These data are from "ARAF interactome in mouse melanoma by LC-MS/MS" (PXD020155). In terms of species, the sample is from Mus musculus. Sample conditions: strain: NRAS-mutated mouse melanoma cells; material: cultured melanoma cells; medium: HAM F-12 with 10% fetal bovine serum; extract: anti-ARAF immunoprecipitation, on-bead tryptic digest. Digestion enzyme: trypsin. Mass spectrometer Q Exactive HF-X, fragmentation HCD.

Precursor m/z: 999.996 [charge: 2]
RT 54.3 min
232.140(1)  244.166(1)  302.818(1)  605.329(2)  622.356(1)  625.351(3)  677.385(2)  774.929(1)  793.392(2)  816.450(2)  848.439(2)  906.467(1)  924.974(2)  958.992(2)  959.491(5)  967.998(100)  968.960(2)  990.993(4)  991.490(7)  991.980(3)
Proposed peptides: {"SSEM[Oxidation]GIENVILGMPHRGR": "90%"}
Chemical formula: C82H139N27O27S2
Bonds covered: 5 of 17
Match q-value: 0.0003
Protein match: 2-oxoglutarate dehydrogenase-like, mitochondrial (Ogdhl, E9Q7L0)
Location: 303-320
Neutral mass: 1997.977 Da
Order not fixed by the main ion series: S1-E3, G5-E7, N8-M13, P14-R16, G17-R18
Peak identities:
| m/z | ion |
|---|---|
| 232.140 | y2 |
| 605.329 | y5-NH3 |
| 622.356 | y5 |
| 625.351 | y11++ |
| 774.929 | y14++ |
| 793.392 | y7-NH3 |
| 848.439 | y15++ |
| 906.467 | y8-NH3 |
| 967.998 | precursor-CH4SO++ |
| 990.993 | precursor-H2O++ |
| 991.490 | precursor-NH3++ |